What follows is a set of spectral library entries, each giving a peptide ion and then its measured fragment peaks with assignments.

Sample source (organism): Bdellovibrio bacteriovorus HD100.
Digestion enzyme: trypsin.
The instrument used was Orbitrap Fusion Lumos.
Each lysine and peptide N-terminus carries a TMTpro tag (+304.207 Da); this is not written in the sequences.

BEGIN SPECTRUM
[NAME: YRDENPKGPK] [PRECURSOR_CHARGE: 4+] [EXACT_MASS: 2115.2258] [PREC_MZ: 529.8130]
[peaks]
mz 226.8176 y 10
mz 226.8337 y 2
mz 230.1697 y 6
mz 233.1797 y 6
mz 274.6899 y 3 annotation y2++
mz 303.2004 y 1 annotation y3++
mz 305.2141 y 7 annotation cleaved tag
mz 312.6927 y 1 annotation b2++
mz 321.6969 y 2
mz 334.2126 y 1
mz 370.2062 y 11 annotation b3++
mz 378.9205 y 3 annotation y5+++
mz 387.2355 y 3
mz 388.2873 y 7
mz 420.7293 y 4
mz 434.7265 y 7 annotation b4++
mz 443.2395 y 3
mz 444.2582 y 5
mz 451.3189 y 7 annotation y1
mz 461.3030 y 3
mz 468.2758 y 3 annotation b1
mz 477.7509 y 4
mz 491.7497 y 9 annotation b5++
mz 519.3517 y 4 annotation y4++
mz 548.3719 y 11 annotation y2
mz 561.9816 y 5
mz 567.8777 y 17 annotation y5++
mz 605.3930 y 18 annotation y3
mz 652.3698 y 100
mz 704.3647 y 2
mz 704.8663 y 2
mz 722.3786 y 5 annotation b3-NH3
mz 739.4026 y 4 annotation b3
mz 746.9327 y 3 annotation y8++
mz 756.9234 y 2
mz 761.9019 y 2
mz 762.4014 y 2
mz 763.8998 y 2
mz 784.9364 y 2 annotation b8++
mz 861.9649 y 8
mz 888.9728 y 12
mz 897.4831 y 63
mz 901.4916 y 34
mz 903.4986 y 30
mz 911.9839 y 12
mz 982.4924 y 9 annotation b5
mz 1087.6584 y 1
mz 1096.5687 y 4
mz 1216.7050 y 1
mz 1221.7070 y 1
mz 1350.7123 y 2
mz 1351.6987 y 2
mz 1357.7349 y 1
mz 1408.7379 y 1
mz 1561.7885 y 1
mz 1572.7831 y 1
mz 1615.7896 y 3
mz 1632.8243 y 10
mz 1635.8121 y 4
mz 1638.8256 y 3
mz 1644.8474 y 7
mz 1650.8890 y 6
mz 1661.8375 y 4
mz 1672.8506 y 4
END SPECTRUM
Certainty: almost certain

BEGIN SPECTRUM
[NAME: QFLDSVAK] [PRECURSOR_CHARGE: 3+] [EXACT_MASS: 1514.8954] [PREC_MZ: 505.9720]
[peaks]
mz 120.0805 y 13 annotation immonium F
mz 203.0659 y 2 annotation internal DS
mz 226.8136 y 4
mz 226.8298 y 5
mz 229.1176 y 3 annotation internal LD
mz 230.1695 y 4
mz 233.1642 y 2
mz 233.1796 y 2
mz 256.1295 y 2
mz 290.6738 y 2
mz 298.1390 y 3 annotation internal LDS-H2O
mz 305.2137 y 4 annotation cleaved tag
mz 316.1488 y 1 annotation internal LDS
mz 333.2175 y 1
mz 347.2160 y 4
mz 376.1859 y 3 annotation internal FLD
mz 388.2868 y 2
mz 404.7285 y 1
mz 405.2768 y 4 annotation a1
mz 432.2688 y 2
mz 433.2720 y 58 annotation b1
mz 450.3163 y 2
mz 451.3189 y 43 annotation y1
mz 465.7699 y 1
mz 474.7763 y 1
mz 521.3535 y 4
mz 522.3558 y 100 annotation y2
mz 552.3442 y 9 annotation a2
mz 563.3124 y 3 annotation b2-NH3
mz 579.3376 y 3
mz 580.3400 y 84 annotation b2
mz 621.4243 y 7 annotation y3
mz 665.4277 y 4 annotation a3
mz 676.3970 y 1 annotation b3-NH3
mz 693.4242 y 16 annotation b3
mz 708.4553 y 5 annotation y4
mz 710.4500 y 2
mz 739.3937 y 1
mz 805.4725 y 1 annotation y5-H2O
mz 808.4506 y 27 annotation b4
mz 823.4821 y 5 annotation y5
mz 867.4860 y 4 annotation a5
mz 876.4675 y 1
mz 877.4714 y 29 annotation b5-H2O
mz 895.4816 y 19 annotation b5
END SPECTRUM
Certainty: almost certain

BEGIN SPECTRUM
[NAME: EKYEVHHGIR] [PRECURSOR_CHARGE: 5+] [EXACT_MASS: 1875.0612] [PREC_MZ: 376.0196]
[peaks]
mz 110.0712 y 18 annotation immonium H
mz 136.0756 y 31 annotation immonium Y
mz 175.1186 y 23 annotation y1
mz 226.8218 y 25
mz 230.1696 y 9
mz 241.6451 y 5 annotation y4++
mz 253.6392 y 7
mz 262.6316 y 8
mz 265.1179 y 4
mz 267.6819 y 9
mz 275.1247 y 4
mz 282.7053 y 4
mz 292.6546 y 7
mz 305.2140 y 100 annotation cleaved tag
mz 310.1739 y 18 annotation y5++
mz 345.2236 y 22 annotation y3
mz 348.1669 y 4
mz 348.2559 y 5
mz 358.0680 y 23
mz 359.7083 y 7 annotation y6++
mz 388.2876 y 42
mz 415.2245 y 12 annotation y7-H2O++
mz 419.7853 y 14
mz 424.2308 y 11 annotation y7++
mz 424.7766 y 8 annotation b2-H2O++
mz 427.2027 y 9
mz 433.7831 y 35 annotation b2++
mz 434.2558 y 36 annotation b1
mz 451.3195 y 62
mz 482.2825 y 37 annotation y4
mz 490.3243 y 7
mz 506.2686 y 14
mz 524.2554 y 17
mz 562.3518 y 38
mz 564.4046 y 14
mz 576.3667 y 8
mz 589.3428 y 18
mz 593.3522 y 37
mz 595.3593 y 48
mz 604.3631 y 2
mz 619.3415 y 9 annotation y5
mz 622.3494 y 3
mz 623.3542 y 4
mz 624.3566 y 5
mz 682.1494 y 2
mz 705.4219 y 4
mz 709.4329 y 2
mz 718.4114 y 3 annotation y6
mz 753.4296 y 2
mz 1243.3190 y 3
mz 1669.7899 y 2
END SPECTRUM
Certainty: almost certain

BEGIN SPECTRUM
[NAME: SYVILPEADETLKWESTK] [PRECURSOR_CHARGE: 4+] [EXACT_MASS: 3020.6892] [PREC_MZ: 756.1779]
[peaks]
mz 199.1076 y 11 annotation internal PE-CO
mz 226.8127 y 44
mz 226.8287 y 81
mz 227.1022 y 23 annotation internal PE
mz 237.9324 y 7
mz 244.9939 y 7
mz 298.1401 y 12 annotation internal PEA
mz 305.2140 y 16 annotation cleaved tag
mz 388.2874 y 19
mz 413.1661 y 19 annotation internal PEAD
mz 451.3195 y 32 annotation y1
mz 461.3036 y 17
mz 527.3148 y 9 annotation a2
mz 542.2098 y 13 annotation internal PEADE
mz 552.3632 y 16 annotation y2
mz 555.3091 y 30 annotation b2
mz 594.8250 y 10
mz 595.3291 y 11
mz 598.3312 y 9
mz 625.2439 y 11
mz 626.3912 y 8 annotation a3
mz 639.4018 y 40 annotation y3
mz 653.3863 y 9
mz 654.3785 y 95 annotation b3
mz 680.8730 y 9
mz 693.9130 y 18 annotation y6++
mz 702.5674 y 7
mz 745.3069 y 8
mz 750.4510 y 11 annotation y7++
mz 767.4609 y 100 annotation b4
mz 788.4949 y 7
mz 800.9803 y 18 annotation y8++
mz 865.5056 y 11 annotation y9++
mz 880.5460 y 60 annotation b5
mz 891.5190 y 9
mz 923.0177 y 12 annotation y10++
mz 954.5203 y 33 annotation y5
mz 959.0366 y 13
mz 1023.5490 y 9
mz 1071.5870 y 24 annotation y13++
mz 1087.6141 y 7
mz 1188.6473 y 15
mz 2224.2307 y 10
mz 2978.5889 y 12
mz 2981.3457 y 37
END SPECTRUM
Certainty: almost certain

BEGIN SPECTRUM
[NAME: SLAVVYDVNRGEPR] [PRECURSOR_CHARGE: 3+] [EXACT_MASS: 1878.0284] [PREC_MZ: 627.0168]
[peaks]
mz 212.1026 y 4
mz 226.8163 y 10
mz 230.1698 y 15
mz 255.1450 y 7 annotation y2-NH3
mz 272.1712 y 100 annotation y2
mz 302.1744 y 7
mz 305.2136 y 12 annotation cleaved tag
mz 323.2243 y 9
mz 366.2031 y 6
mz 374.2356 y 4
mz 388.2882 y 5
mz 392.2459 y 35 annotation b1
mz 414.2268 y 27 annotation y7++
mz 433.2544 y 6
mz 434.2567 y 14
mz 451.3192 y 24
mz 458.2353 y 7 annotation y4
mz 490.8029 y 5
mz 505.3289 y 8 annotation b2
mz 507.3385 y 7
mz 508.3409 y 18
mz 528.2872 y 4
mz 547.3417 y 10
mz 556.2824 y 12
mz 576.3666 y 27 annotation b3
mz 579.3779 y 4
mz 580.3608 y 4
mz 603.3419 y 10
mz 634.3720 y 10
mz 637.3840 y 11
mz 675.4348 y 28 annotation b4
mz 690.8788 y 11
mz 704.8762 y 14
mz 708.4498 y 8
mz 731.3994 y 12 annotation b11-NH3++
mz 752.4090 y 14
mz 774.5037 y 12 annotation b5
mz 790.4402 y 27
mz 804.4344 y 40 annotation b12++
mz 827.4459 y 10 annotation y7
mz 859.4503 y 30
mz 861.4537 y 28
mz 862.4595 y 36
mz 925.4455 y 9 annotation y8-NH3
mz 1024.6182 y 5
mz 1025.6256 y 6
mz 1052.5925 y 9 annotation b7
mz 1088.5109 y 17 annotation y9-NH3
mz 1092.6598 y 12
mz 1093.6581 y 15
mz 1096.6639 y 22
mz 1097.6661 y 37
mz 1098.6691 y 47
mz 1099.6692 y 59
mz 1105.5345 y 4 annotation y9
mz 1187.5785 y 14 annotation y10-NH3
mz 1286.6458 y 5 annotation y11-NH3
mz 1357.6807 y 6 annotation y12-NH3
mz 1418.7295 y 4
mz 1424.7510 y 4
mz 1425.7588 y 5
mz 1446.7368 y 8
mz 1450.7428 y 8
mz 1452.7496 y 8
END SPECTRUM
Certainty: almost certain

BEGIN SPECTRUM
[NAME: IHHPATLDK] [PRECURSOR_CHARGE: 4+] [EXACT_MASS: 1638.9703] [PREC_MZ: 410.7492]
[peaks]
mz 110.0711 y 41 annotation immonium H
mz 169.0969 y 9 annotation internal PA
mz 226.8146 y 4
mz 226.8307 y 3
mz 230.1698 y 4
mz 230.6633 y 5
mz 233.1796 y 3
mz 235.1185 y 5 annotation internal HP
mz 252.1338 y 24 annotation internal PAT-H2O
mz 270.1448 y 6 annotation internal PAT
mz 278.1744 y 11
mz 305.2137 y 25 annotation cleaved tag
mz 315.1857 y 6
mz 332.7137 y 23
mz 346.7113 y 73 annotation b3++
mz 388.2870 y 8
mz 390.3024 y 8 annotation a1
mz 395.2376 y 20 annotation b4++
mz 416.7584 y 8
mz 418.2979 y 28 annotation b1
mz 430.7560 y 34 annotation b5++
mz 451.3191 y 68 annotation y1
mz 472.2744 y 63 annotation b6-H2O++
mz 481.2801 y 7 annotation b6++
mz 527.3616 y 13 annotation a2
mz 548.3357 y 4 annotation y2-H2O
mz 555.3564 y 100 annotation b2
mz 566.3461 y 60 annotation y2
mz 648.4249 y 3
mz 661.4107 y 2
mz 662.4119 y 2
mz 663.4147 y 5
mz 664.4210 y 15 annotation a3
mz 679.4301 y 2 annotation y3
mz 692.4148 y 33 annotation b3
mz 745.4289 y 1
mz 782.4081 y 1
END SPECTRUM
Certainty: almost certain